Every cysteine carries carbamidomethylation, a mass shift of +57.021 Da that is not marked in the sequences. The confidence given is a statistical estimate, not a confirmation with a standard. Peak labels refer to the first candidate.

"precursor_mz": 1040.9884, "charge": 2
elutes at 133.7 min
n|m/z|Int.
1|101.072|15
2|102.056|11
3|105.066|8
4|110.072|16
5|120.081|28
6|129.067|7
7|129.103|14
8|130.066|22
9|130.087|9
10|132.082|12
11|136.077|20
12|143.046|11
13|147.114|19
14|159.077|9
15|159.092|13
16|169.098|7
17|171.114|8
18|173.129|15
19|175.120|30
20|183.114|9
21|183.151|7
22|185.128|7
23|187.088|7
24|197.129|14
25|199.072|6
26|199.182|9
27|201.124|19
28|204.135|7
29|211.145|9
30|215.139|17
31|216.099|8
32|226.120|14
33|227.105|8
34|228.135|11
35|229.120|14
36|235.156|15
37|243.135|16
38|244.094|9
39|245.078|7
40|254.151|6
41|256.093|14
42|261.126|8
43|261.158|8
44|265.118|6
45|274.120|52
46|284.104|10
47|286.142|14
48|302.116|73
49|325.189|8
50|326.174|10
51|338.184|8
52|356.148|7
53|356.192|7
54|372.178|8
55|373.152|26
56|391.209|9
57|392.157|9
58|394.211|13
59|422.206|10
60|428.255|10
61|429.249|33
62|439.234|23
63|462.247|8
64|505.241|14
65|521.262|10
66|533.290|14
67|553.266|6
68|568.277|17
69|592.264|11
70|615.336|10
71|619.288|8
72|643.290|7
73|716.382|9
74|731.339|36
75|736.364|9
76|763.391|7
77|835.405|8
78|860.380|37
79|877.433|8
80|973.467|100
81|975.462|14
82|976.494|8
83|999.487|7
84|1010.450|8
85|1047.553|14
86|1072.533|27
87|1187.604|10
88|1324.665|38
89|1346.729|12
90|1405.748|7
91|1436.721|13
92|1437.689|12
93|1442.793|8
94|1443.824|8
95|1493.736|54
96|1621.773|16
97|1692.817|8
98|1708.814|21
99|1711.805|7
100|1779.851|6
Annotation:
y7 973.467
b2 302.116
y13 1493.736
a2 274.120
y6 860.380
y5 731.339
y1 175.120
y8 1072.533
b3 373.152
y3 439.234
y15 1708.814
imm(Y) 136.077
y4 568.277
LE-CO internal 215.139
LE internal 243.135
y14 1621.773
imm(Q) 101.072
imm(W) 159.092
y12 1436.721
imm(E) 102.056
b2-H2O 284.104
y3-NH3 422.206
AS internal 159.077
PL internal 211.145
SQ internal 216.099
y2 338.184
PL-CO internal 183.151
TY internal 265.118
y16 1779.851
Best candidate: DWASQGN(-nh3)GPLVLEYETYR [moderate]
Observed mass: 2079.962 Da

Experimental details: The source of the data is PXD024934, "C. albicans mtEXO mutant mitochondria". Derived from Candida albicans. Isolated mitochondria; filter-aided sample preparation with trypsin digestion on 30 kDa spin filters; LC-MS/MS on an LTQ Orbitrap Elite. Conditions of this sample: material: isolated mitochondria; extract: FASP trypsin digest. Enzyme: trypsin. Fragmentation was carried out by HCD, with LTQ Orbitrap Elite as the instrument.